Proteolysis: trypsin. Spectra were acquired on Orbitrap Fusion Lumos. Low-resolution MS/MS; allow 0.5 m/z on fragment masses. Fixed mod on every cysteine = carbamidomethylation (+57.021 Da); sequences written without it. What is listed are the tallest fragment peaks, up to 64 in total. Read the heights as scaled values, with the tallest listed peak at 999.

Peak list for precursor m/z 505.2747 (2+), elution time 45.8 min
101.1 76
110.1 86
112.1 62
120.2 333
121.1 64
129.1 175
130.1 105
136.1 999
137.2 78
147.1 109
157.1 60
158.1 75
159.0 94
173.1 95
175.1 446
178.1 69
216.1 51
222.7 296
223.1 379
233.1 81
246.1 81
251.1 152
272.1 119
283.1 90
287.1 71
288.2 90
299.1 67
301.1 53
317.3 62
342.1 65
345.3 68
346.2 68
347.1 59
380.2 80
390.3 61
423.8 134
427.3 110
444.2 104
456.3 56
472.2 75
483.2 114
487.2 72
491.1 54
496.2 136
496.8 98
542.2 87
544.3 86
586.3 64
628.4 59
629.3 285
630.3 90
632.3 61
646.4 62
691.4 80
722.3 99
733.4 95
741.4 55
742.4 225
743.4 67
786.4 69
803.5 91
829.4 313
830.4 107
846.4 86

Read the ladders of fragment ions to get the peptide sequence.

The precursor, m/z 505.2747 with charge state 2+, has neutral mass 1008.535 Da.

We read the y series from the C-terminus, starting from water plus a proton (19.018):
y1 175.1: +156.1 = R
y2 288.2: +113.1 = L/I
y3 444.2: +156.0 = R
y5 646.4: +202.2 = a gap consistent with A + M, or D + S, or T + T
y7 846.4: +200.0 = a gap consistent with A + E, or L/I + S, or T + V
Mass difference, last y ion to MH+: 163.1 = Y

Reading from the N-terminal end, the b series starts at a proton (1.007):
b2 251.1: +250.1 = a gap consistent with H + L/I, or S + Y
b ion 722.3: +471.2 = an unresolved gap
Subtract the last b ion from the whole peptide (MH+, less water): 269.2 = a gap consistent with L/I + R

b 251.1 plus y 846.4 differs from the neutral mass plus two protons by 87.0 = S
b 251.1 plus y 646.4 differs from the neutral mass plus two protons by 113.0 = L/I

The steps fix YSL{202.2}RLR, where a mass stands for residues that they leave open. Mass does not tell L from I, so L stands for either.

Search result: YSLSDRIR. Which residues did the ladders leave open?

Gap 202.2 -> SD (202.059)
Whole peptide: calculated 1008.535 Da, measured 1008.535.

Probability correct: 0.99
Fragment ions:
| m/z | ion |
|---|---|
| 175.1 | y1 |
| 223.1 | a2 |
| 829.4 | y7-NH3 |
| 629.3 | y5-NH3 |
| 742.4 | y6-NH3 |
| 251.1 | b2 |
| 496.2 | prec-H2O²⁺ |
| 423.8 | y7²⁺ |
| 427.3 | y3-NH3 |
| 830.4 | y7-NH3 13C |
| 444.2 | y3 |
| 722.3 | b6 |
| 288.2 | y2 |
| 630.3 | y5-NH3 13C |
| 542.2 | y4-NH3 |
| 846.4 | y7 |
| 233.1 | b2-H2O |
| 380.2 | y6²⁺ |
| 158.1 | y1-NH3 |
| 346.2 | b3-H2O |
| 743.4 | y6-NH3 13C |
| 646.4 | y5 |
| 157.1 | y1-H2O |
| 628.4 | y5-H2O |
| 741.4 | y6-H2O |